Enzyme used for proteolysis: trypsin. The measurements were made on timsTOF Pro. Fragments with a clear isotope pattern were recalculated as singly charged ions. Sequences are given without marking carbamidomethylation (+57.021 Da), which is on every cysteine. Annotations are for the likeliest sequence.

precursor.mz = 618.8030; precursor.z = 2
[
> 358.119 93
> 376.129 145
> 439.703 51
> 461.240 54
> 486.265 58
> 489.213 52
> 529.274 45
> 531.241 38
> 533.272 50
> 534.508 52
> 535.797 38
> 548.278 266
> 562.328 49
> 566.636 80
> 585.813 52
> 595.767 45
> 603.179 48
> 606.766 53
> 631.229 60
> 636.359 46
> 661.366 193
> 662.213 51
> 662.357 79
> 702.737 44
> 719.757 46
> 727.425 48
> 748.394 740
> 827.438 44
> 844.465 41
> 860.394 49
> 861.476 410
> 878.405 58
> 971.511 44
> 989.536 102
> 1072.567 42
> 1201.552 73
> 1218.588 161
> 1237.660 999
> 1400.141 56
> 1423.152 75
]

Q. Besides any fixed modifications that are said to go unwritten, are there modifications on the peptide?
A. None.

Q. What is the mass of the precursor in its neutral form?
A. Applying (m/z − 1.00728) × 2 yields 1235.591 Da.

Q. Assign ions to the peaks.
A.
| m/z | ion |
|---|---|
| 358.119 | b3-H2O |
| 376.129 | b3 |
| 461.240 | y4 |
| 486.265 | y9-H2O^2 |
| 489.213 | b4 |
| 548.278 | y5 |
| 661.366 | y6 |
| 748.394 | y7 |
| 861.476 | y8 |
| 989.536 | y9 |

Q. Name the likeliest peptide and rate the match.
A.
1. CSQISLSQSAR 99%

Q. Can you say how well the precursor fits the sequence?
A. From the calculated m/z, 618.8037, an error of -1.1 ppm follows.